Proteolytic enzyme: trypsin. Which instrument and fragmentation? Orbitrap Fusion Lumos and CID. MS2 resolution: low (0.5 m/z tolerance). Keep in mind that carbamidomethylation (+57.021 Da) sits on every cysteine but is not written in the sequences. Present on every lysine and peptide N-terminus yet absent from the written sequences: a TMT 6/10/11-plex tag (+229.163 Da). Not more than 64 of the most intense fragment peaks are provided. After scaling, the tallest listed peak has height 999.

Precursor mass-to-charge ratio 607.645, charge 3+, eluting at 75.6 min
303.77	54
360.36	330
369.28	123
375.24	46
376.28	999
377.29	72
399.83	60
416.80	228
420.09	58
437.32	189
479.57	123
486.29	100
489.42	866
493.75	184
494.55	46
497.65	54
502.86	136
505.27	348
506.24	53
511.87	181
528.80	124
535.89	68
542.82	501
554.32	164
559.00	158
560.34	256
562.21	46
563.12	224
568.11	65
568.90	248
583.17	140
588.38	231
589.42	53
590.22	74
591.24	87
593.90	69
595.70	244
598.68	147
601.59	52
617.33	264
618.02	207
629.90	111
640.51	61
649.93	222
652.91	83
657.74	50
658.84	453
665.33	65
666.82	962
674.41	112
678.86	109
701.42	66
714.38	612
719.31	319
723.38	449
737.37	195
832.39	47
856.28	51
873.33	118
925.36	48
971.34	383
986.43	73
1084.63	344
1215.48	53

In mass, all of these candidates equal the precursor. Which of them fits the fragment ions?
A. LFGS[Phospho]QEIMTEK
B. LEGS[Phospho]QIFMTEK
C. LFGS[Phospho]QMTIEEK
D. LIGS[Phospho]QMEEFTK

Choose A, LFGS[Phospho]QEIMTEK. The b and y ions that match come to 10 for A, 8 for B, 4 for C and 2 for D.

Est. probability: 0.99
Annotation: 376.28: y1+, 505.27: y2+, 303.77: y3++, 737.37: y4+, 369.28: y4++, 554.32: y7++, 714.38: b4+, 971.34: b6+, 486.29: b6++, 1084.63: b7+, 542.82: b7++, 1215.48: b8+, 658.84: b9++, 723.38: b10++, 588.38: y3-H2O+, 416.80: y5-H2O++, 617.33: y9-H3PO4++, 437.32: b6-H3PO4++, 493.75: b7-H3PO4++, 649.93: b9-H2O++, 674.41: b10-H3PO4++, 601.59: precursor-H2O+++, 377.29: y1+ 13C, 506.24: y2+ 13C